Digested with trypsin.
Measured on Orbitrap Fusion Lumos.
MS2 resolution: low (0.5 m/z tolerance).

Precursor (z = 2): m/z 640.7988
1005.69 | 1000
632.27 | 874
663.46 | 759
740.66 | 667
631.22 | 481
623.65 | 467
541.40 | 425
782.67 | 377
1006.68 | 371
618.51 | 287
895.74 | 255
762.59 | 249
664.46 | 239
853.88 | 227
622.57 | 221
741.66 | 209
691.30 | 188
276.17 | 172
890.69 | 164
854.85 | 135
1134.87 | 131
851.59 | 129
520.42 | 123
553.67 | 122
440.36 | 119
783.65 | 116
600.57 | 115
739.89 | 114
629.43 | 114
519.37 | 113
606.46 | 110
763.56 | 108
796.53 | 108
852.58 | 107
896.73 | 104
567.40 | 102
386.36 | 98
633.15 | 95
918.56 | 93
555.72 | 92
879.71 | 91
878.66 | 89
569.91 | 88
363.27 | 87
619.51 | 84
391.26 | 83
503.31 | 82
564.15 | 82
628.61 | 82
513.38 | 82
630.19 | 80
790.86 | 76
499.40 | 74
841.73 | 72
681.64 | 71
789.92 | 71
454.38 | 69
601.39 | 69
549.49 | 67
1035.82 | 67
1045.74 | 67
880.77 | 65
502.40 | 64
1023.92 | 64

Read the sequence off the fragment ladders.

Precursor m/z = 640.7988, charge = 2+, neutral mass = 1279.583 Da.

From the C-terminus, the y series, with water plus one proton (19.018) as its origin:
y ion 549.49: +530.47 = an unresolved gap
y ion 606.46: +56.97 = G
y ion 663.46: +57.00 = G
y ion 762.59: +99.13 = V
y ion 890.69: +128.10 = K/Q
y ion 1005.69: +115.00 = D
Remaining mass between the last y ion and MH+: 274.90 = possibly F + K/Q, or K/Q + M(+15.99)

We read the b series from the N-terminus, starting from a proton (1.007):
b ion 391.26: +390.25 = an unresolved gap
b ion 519.37: +128.11 = K/Q
b ion 618.51: +99.14 = V
b ion 918.56: +300.05 = possibly H + Y, or N + W
b ion 1134.87: +216.31 = possibly C + L/I, or D + T, or E + S
Beyond the last b ion, up to the whole peptide (MH+, less water): 127.71 = K/Q

Joining the ladders at b 918.56 and y 549.49: 186.45 = W

What the steps support is <gap 274.90>D(K/Q)VGGW<gap 216.31>(K/Q); they leave the rest open.

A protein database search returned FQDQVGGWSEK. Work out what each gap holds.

The gap of 274.90 is FQ, calculated 275.127.
The gap of 216.31 is SE, calculated 216.075.
Its calculated mass is 1279.583 Da, and the precursor gives 1279.583.

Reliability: near certain, 99%
Fragment annotation: 276.17 (y2 or b2) | 363.27 (y3 or a3) | 391.26 (b3) | 502.40 (b4-NH3) | 519.37 (b4) | 549.49 (y4) | 600.57 (b5-H2O) | 606.46 (y5) | 618.51 (b5) | 619.51 (b5 isotope) | 632.27 (precursor-H2O++) | 663.46 (y6) | 664.46 (y6 isotope) | 762.59 (y7) | 763.56 (y7 isotope) | 890.69 (y8) | 918.56 (b8) | 1005.69 (y9) | 1006.68 (y9 isotope) | 1134.87 (b10)